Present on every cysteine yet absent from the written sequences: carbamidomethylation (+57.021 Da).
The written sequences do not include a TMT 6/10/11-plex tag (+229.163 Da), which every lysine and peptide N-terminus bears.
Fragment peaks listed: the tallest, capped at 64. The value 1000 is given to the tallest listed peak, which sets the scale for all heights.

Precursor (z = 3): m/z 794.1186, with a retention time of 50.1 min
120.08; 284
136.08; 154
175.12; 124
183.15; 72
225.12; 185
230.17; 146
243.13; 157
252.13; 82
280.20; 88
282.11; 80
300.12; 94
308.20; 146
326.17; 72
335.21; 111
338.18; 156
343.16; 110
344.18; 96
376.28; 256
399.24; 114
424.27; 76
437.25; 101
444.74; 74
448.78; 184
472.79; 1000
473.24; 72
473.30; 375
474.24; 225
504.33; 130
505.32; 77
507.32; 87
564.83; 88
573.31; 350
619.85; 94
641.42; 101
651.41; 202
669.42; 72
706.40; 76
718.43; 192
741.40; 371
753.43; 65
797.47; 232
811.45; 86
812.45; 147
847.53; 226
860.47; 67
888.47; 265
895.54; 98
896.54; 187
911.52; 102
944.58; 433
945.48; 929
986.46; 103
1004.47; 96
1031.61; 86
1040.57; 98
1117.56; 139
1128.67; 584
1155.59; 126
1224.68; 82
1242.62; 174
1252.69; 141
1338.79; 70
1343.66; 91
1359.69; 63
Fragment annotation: [(376.28, "y1"), (504.33, "y2"), (651.41, "y3"), (847.53, "y5"), (424.27, "y5++"), (944.58, "y6"), (472.79, "y6++"), (1031.61, "y7"), (1128.67, "y8"), (564.83, "y8++"), (1338.79, "y10"), (718.43, "y11++"), (474.24, "b2"), (573.31, "b3"), (741.40, "b5"), (888.47, "b6"), (945.48, "b7"), (1252.69, "b10"), (860.47, "a6"), (252.13, "internal GPP"), (308.20, "internal PPL"), (120.08, "immonium F"), (230.17, "cleaved tag")]
Proposed sequence: EDVPAFGPPLPSPPVFQK
P(correct): 99%
PTMs: only the fixed ones; Elemental formula: C108[13C]8H176N22[15N]2O29; Calculated mass: 2379.3244 Da; Intensity explained: 57%; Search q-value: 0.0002; Residues whose order the peaks leave open: E1-D2, P4-A5, P9-L10, P14-V15

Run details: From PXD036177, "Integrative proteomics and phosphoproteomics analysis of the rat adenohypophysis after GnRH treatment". The sample was prepared from Rattus norvegicus. Sample conditions: material: adenohypophysis; multiplexed conditions: negative control and GnRH (gonadorelin) treated. The proteins underwent trypsin digestion. MS/MS on Q Exactive HF, fragmentation by HCD.